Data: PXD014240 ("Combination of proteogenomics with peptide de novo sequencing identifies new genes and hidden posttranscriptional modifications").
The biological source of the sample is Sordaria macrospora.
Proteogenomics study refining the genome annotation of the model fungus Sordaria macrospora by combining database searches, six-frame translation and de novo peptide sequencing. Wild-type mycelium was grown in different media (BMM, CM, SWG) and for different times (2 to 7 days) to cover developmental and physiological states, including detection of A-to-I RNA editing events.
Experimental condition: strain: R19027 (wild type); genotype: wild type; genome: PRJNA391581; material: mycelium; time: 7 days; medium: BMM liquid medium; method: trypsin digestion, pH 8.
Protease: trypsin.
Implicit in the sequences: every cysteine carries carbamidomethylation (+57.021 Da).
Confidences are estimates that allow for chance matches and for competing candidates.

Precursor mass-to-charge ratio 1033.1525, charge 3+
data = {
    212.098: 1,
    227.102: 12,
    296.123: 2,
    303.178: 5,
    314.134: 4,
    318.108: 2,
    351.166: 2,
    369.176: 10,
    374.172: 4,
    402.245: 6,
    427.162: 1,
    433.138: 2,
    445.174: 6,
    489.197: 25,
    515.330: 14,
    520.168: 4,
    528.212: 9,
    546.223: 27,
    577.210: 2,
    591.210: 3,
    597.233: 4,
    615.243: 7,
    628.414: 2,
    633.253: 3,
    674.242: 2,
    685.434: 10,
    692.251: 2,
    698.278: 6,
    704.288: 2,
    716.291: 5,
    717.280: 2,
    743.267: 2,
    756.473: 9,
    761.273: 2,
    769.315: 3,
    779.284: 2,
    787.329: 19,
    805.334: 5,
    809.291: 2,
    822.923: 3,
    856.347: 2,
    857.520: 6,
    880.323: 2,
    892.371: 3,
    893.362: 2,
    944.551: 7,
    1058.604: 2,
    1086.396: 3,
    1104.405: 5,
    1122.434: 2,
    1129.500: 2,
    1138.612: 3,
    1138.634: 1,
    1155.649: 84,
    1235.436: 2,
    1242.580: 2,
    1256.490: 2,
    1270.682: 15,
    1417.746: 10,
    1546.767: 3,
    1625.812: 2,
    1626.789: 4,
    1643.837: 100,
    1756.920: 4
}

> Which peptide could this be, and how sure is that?
QTTMTSTASDDMAIPEFDPNSTAGILVQR
P(correct): 99%
Not ruled out: none close

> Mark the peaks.
303.178 y(2); 402.245 y(3); 515.330 y(4); 628.414 y(5); 685.434 y(6); 756.473 y(7); 857.520 y(8); 944.551 y(9); 1058.604 y(10); 1155.649 y(11); 1270.682 y(12); 1417.746 y(13); 1643.837 y(15); 1756.920 y(16); 1138.612 y(11)-NH3; 314.134 b(3)-NH3; 445.174 b(4)-NH3; 546.223 b(5)-NH3; 633.253 b(6)-NH3; 805.334 b(8)-NH3; 892.371 b(9)-NH3; 1122.434 b(11)-NH3; 227.102 internal PE; 374.172 internal PEF; 433.138 internal DDMA; 489.197 internal PEFD

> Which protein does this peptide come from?
PH domain-containing protein (SMACR_06313, A0A8S9A2Y7), residues 12 to 40.